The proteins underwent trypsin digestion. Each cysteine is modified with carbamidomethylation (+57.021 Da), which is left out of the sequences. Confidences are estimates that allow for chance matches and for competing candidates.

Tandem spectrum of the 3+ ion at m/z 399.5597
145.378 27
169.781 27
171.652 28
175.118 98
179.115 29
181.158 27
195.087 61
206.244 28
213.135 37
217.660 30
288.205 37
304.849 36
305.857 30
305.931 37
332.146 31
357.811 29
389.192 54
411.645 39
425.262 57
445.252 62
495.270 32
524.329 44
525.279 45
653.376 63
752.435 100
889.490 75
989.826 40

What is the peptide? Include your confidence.
IGHHVEVHLR (high)

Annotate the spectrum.
175.118  y1
195.087  internal GH
213.135  y3²⁺
288.205  y2
332.146  internal GHH
425.262  y3
445.252  y7²⁺
524.329  y4
653.376  y5
752.435  y6
889.490  y7

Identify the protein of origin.
Polyadenylate-binding protein-interacting protein 4 (CID4, Q94AM9), residues 57 to 66; number of other genes with the same peptide: 3.

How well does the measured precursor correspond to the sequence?
Compared with the calculated m/z (399.5598), the error amounts to -0.1 ppm.